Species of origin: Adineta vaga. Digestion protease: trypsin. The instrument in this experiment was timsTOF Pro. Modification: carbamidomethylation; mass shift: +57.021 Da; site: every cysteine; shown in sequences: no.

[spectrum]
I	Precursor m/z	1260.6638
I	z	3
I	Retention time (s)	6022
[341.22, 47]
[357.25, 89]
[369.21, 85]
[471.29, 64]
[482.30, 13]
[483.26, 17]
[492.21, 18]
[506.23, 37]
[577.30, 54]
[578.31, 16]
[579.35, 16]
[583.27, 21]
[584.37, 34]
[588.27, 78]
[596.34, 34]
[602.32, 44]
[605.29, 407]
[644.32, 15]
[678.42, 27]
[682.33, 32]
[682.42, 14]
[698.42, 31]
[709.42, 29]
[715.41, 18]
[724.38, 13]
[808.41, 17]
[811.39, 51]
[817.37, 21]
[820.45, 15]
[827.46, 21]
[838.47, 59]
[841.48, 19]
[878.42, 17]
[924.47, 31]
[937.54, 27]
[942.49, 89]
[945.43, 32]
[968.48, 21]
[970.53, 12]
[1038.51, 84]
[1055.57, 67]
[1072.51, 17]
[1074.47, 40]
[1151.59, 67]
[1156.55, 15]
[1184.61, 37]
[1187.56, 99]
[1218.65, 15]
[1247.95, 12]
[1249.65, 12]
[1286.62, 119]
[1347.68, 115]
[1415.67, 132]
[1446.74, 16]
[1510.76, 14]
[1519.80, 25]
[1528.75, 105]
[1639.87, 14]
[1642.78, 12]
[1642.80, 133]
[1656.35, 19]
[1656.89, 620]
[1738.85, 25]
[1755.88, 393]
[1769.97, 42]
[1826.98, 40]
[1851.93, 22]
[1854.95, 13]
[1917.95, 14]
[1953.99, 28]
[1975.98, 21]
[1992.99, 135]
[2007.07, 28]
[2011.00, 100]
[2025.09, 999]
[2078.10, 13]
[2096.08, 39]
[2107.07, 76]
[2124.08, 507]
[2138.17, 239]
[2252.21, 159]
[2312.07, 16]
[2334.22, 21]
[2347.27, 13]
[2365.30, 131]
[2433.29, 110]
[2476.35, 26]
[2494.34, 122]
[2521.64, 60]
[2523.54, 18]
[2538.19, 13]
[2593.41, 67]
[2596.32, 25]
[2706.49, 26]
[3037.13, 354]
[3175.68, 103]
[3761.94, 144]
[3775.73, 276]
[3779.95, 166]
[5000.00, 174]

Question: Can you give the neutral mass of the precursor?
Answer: 3778.970 Da. Working: subtract the proton mass 1.00728 from the m/z, then multiply by 3.

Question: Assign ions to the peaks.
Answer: 357.25 (y3 +PIK), 471.29 (y4 +N), 584.37 (y5 +L), 698.42 (y6 +N), 827.46 (y7 +E), 942.49 (y8 +D), 1055.57 (y9 +L), 1184.61 (y10 +E), 1347.68 (y11 +Y), 1446.74 (y12 +V), 1656.89 (y14 +PL), 1769.97 (y15 +I), 1826.98 (y16 +G), 2025.09 (y18 +PT), 2138.17 (y19 +L), 2252.21 (y20 +N), 2365.30 (y21 +L), 2494.34 (y22 +E), 2593.41 (y23 +V), 2706.49 (y24 +I), 3175.68 (y28), 506.23 (b4), 605.29 (b5 +V), 817.37 (b7 +PD), 945.43 (b8 +Q), 1074.47 (b9 +E), 1187.56 (b10 +I), 1286.62 (b11 +V), 1415.67 (b12 +E), 1528.75 (b13 +L), 1642.80 (b14 +N), 1755.88 (b15 +L), 1953.99 (b17 +PT), 2011.00 (b18 +G), 2124.08 (b19 +I), 2334.22 (b21 +PL), 2433.29 (b22 +V), 924.47 (y8-18), 1639.87 (y14-17), 2007.07 (y18-18), 2347.27 (y21-18), 2476.35 (y22-18), 588.27 (b5-17), 1738.85 (b15-17), 1992.99 (b18-18), 2107.07 (b19-17), 577.30 (a5), 2096.08 (a19), 3779.95 (prec), 341.22 (int. LNL), 369.21 (int. LPTG), 579.35 (int. PTGIPL), 583.27 (int. PDQEI), 602.32 (int. PLVYE), 715.41 (int. PLVYEL)

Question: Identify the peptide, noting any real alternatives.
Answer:
1. YLDNVPDQEIVELNLPTGIPLVYELDENLNPIK (0.99)

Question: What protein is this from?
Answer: Phosphoglycerate mutase (BJG266_LOCUS16158, A0A815FKD0, Adineta steineri), residues 194 to 226.